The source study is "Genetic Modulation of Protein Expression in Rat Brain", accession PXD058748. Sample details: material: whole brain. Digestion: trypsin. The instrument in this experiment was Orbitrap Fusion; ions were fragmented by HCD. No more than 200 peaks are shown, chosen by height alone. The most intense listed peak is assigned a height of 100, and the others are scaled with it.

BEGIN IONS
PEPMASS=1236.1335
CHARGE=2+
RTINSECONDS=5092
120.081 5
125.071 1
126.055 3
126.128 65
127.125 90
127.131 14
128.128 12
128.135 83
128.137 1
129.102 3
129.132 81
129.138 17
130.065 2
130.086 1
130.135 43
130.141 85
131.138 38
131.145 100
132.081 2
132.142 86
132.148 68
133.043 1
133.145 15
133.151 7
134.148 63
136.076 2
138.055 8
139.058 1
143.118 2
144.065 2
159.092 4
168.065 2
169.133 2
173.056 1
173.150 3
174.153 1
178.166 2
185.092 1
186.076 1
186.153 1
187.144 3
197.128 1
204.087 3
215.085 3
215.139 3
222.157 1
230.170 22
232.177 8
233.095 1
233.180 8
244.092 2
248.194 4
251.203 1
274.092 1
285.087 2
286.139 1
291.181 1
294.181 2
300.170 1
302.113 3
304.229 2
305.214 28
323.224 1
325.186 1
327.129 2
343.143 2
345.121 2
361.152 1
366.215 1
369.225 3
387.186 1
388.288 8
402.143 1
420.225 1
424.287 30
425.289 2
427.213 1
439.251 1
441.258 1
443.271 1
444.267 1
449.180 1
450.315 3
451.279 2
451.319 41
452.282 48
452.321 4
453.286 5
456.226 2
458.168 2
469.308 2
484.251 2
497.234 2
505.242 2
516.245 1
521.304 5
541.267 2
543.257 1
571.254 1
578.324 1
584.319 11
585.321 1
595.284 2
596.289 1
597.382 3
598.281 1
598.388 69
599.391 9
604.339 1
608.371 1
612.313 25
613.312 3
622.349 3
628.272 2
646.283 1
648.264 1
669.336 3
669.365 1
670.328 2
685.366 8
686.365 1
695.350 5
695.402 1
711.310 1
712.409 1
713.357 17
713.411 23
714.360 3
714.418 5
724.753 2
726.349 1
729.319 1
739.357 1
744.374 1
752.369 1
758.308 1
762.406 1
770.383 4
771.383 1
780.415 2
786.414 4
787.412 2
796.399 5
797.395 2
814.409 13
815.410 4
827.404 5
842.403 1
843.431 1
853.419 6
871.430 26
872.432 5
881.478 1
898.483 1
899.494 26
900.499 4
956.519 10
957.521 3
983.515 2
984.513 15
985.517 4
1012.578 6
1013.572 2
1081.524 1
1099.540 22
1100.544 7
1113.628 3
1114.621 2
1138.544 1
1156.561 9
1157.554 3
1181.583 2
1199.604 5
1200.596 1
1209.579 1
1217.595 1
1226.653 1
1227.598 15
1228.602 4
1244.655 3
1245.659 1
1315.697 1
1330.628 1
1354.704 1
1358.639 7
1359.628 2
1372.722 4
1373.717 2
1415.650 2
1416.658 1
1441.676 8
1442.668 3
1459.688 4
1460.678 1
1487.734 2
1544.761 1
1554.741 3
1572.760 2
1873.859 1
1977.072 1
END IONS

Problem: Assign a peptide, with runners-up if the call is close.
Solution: [TMTpro]-FC[Carbamidomethyl]TTGIDGAMTIWDFK[TMTpro]
ID confidence: 99%

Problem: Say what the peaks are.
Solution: 120.081 immonium F, 126.128 reporter ion, 127.125 reporter ion, 127.131 reporter ion, 128.128 reporter ion, 128.135 reporter ion, 128.137 reporter ion, 129.132 reporter ion, 129.138 reporter ion, 130.135 reporter ion, 130.141 reporter ion, 131.138 reporter ion, 131.145 reporter ion, 132.142 reporter ion, 132.148 reporter ion, 133.043 immonium C(cam), 133.145 reporter ion, 133.151 reporter ion, 134.148 reporter ion, 159.092 immonium W, 173.056 int(DG), 187.144 int(TI-CO), 197.128 int(TI-H2O), 215.085 int(MT-H2O), 215.139 int(TI), 233.095 int(MT), 244.092 int(DGA), 286.139 int(GID), 300.170 int(IW), 302.113 int(WD), 305.214 tag ion, 361.152 int(GAMT), 387.186 int(TGID), 424.287 a1, 425.289 a1 13C, 449.180 int(WDF), 451.319 y1, 452.282 b1, 452.321 y1 13C, 453.286 b1 13C, 516.245 int(TIWD), 584.319 a2, 585.321 a2 13C, 598.388 y2, 599.391 y2 13C, 612.313 b2, 613.312 b2 13C, 685.366 a3, 686.365 a3 13C, 695.350 b3-H2O, 695.402 y3-H2O, 713.357 b3, 713.411 y3, 714.360 b3 13C, 714.418 y3 13C, 744.374 y10^2, 786.414 a4, 787.412 a4 13C, 796.399 b4-H2O, 814.409 b4, 815.410 b4 13C, 843.431 a5, 853.419 b5-H2O, 871.430 b5, 872.432 b5 13C, 881.478 y4-H2O, 899.494 y4, 900.499 y4 13C, 956.519 a6, 957.521 a6 13C, 984.513 b6, 985.517 b6 13C, 1012.578 y5, 1013.572 y5 13C, 1081.524 b7-H2O, 1099.540 b7, 1100.544 b7 13C, 1113.628 y6, 1138.544 b8-H2O, 1156.561 b8, 1157.554 b8 13C, 1199.604 a9, 1209.579 b9-H2O, 1226.653 y7-H2O, 1227.598 b9, 1228.602 b9 13C, 1244.655 y7, 1245.659 y7 13C, 1315.697 y8, 1354.704 y9-H2O, 1358.639 b10, 1372.722 y9, 1373.717 y9 13C, 1441.676 b11-H2O, 1442.668 b11-H2O 13C, 1459.688 b11, 1572.760 b12